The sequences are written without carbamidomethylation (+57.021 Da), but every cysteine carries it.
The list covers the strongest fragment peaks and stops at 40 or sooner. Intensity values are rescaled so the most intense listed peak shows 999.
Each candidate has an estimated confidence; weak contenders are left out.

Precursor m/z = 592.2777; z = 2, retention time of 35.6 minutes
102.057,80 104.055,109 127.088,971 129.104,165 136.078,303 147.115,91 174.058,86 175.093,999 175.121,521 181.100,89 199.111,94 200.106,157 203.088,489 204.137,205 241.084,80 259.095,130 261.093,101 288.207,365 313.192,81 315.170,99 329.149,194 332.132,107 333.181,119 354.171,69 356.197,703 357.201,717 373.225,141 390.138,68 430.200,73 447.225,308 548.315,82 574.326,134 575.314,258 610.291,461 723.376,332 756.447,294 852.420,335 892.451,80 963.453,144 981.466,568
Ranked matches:
1) AMEELYNEGK: 0.99
Formula: C50H78N12O19S | Theoretical neutral mass: 1182.5227 Da | Mass error: +15.3 ppm | Intensity explained: 52% | Bonds covered: 8 of 9 | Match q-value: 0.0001 | Residues the ladder does not order: A1-M2
Fragment annotation: 175.093 a(2); 981.466 y(8); 203.088 b(2); 610.291 y(5); 852.420 y(7); 723.376 y(6); 447.225 y(4); 136.078 imm. Y; 204.137 y(2); 129.104 y(1)-H2O; 963.453 y(8)-H2O; 259.095 int. EE; 333.181 y(3); 104.055 imm. M; 332.132 b(3); 261.093 int. ME; 315.170 y(3)-H2O; 147.115 y(1); 102.057 imm. E; 241.084 int. EE-H2O; 430.200 y(4)-NH3; 390.138 int. MEE

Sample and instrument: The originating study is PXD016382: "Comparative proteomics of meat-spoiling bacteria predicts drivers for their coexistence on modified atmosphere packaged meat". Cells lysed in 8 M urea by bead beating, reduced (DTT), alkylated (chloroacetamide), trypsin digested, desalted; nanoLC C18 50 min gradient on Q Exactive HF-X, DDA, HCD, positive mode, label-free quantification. Experimental condition: material: bacterial cells; medium: meat simulation medium; time: exponential growth phase. The proteins had been digested by trypsin. Acquisition: HCD on Q Exactive HF-X.